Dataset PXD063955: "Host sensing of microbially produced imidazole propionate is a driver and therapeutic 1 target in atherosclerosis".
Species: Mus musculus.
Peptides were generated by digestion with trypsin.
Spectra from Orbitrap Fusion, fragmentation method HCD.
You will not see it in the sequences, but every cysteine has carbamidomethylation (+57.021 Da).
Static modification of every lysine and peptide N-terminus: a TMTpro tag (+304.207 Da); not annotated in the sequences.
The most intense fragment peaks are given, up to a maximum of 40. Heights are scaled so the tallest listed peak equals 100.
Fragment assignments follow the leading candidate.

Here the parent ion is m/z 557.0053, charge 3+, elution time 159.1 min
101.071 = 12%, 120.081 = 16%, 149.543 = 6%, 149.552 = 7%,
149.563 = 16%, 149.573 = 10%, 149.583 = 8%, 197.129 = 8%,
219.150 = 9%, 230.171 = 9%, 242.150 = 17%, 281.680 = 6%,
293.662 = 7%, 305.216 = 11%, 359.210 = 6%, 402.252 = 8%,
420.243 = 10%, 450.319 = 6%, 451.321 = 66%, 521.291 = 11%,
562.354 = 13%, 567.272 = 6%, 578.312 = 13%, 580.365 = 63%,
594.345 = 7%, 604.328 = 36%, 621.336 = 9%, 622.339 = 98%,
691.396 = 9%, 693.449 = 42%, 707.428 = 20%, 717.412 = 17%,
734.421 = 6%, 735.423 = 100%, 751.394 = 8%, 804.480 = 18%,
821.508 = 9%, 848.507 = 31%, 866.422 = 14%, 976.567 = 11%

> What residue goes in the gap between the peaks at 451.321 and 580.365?
Between the peaks lies a gap of 129.044, matching glutamate (E), for which the residue mass is 129.043.

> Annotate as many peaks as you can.
m/z 451.321: y1
m/z 580.365: y2
m/z 693.449: y3
m/z 821.508: y4
m/z 420.243: b1
m/z 521.291: b2
m/z 622.339: b3
m/z 735.423: b4
m/z 848.507: b5
m/z 976.567: b6
m/z 562.354: y2-H2O
m/z 281.680: y2-H2O++
m/z 804.480: y4-NH3
m/z 402.252: y4-H2O++
m/z 604.328: b3-H2O
m/z 717.412: b4-H2O
m/z 594.345: a3
m/z 707.428: a4
m/z 242.150: int LQ
m/z 101.071: immonium Q
m/z 305.216: intact tag

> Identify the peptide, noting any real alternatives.
DTTILQLEK (99%)

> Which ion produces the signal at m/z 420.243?
m/z 420.243 corresponds to b1, i.e. the first residue (D), charge 1+.

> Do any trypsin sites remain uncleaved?
None present.

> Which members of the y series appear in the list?
y1, y2, y3 and y4.

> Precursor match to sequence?
theoretical_mz=557.0058; error=-0.8 ppm.